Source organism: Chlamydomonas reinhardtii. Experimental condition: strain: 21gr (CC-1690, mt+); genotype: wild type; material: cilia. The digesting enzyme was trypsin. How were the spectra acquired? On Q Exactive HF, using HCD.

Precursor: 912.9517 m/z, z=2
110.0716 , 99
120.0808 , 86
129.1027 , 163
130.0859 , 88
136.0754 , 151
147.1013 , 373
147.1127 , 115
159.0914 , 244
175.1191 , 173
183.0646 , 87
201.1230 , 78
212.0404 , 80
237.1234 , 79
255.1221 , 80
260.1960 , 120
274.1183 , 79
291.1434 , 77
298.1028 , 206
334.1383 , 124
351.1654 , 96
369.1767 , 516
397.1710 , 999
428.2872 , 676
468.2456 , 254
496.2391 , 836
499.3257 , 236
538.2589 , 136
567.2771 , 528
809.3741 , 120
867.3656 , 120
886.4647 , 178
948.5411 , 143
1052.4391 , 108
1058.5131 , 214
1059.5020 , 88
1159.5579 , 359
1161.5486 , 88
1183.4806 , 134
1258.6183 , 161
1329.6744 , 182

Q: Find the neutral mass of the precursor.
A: In daltons, 1823.889, from (m/z − 1.00728) × 2.

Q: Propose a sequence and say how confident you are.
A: (-17.03)-QGEVVAVTGDGTNDAPALK, probability 99%

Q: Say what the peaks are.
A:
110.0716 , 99 unassigned
120.0808 , 86 unassigned
129.1027 , 163 y1-H2O+
130.0859 , 88 y1-NH3+
136.0754 , 151 unassigned
147.1013 , 373 unassigned
147.1127 , 115 y1+
159.0914 , 244 unassigned
175.1191 , 173 unassigned
183.0646 , 87 unassigned
201.1230 , 78 int VT
212.0404 , 80 unassigned
237.1234 , 79 unassigned
255.1221 , 80 unassigned
260.1960 , 120 y2+
274.1183 , 79 unassigned
291.1434 , 77 unassigned
298.1028 , 206 b3+
334.1383 , 124 unassigned
351.1654 , 96 unassigned
369.1767 , 516 a4+
397.1710 , 999 b4+
428.2872 , 676 y4+
468.2456 , 254 a5+
496.2391 , 836 b5+
499.3257 , 236 y5+
538.2589 , 136 unassigned
567.2771 , 528 b6+
809.3741 , 120 unassigned
867.3656 , 120 unassigned
886.4647 , 178 y9+
948.5411 , 143 unassigned
1052.4391 , 108 unassigned
1058.5131 , 214 y11+
1059.5020 , 88 unassigned
1159.5579 , 359 y12+
1161.5486 , 88 unassigned
1183.4806 , 134 unassigned
1258.6183 , 161 y13+
1329.6744 , 182 y14+

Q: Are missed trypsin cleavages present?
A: Missed cleavages: none.

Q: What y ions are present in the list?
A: y1, y2, y4, y5, y9, y11, y12, y13 and y14.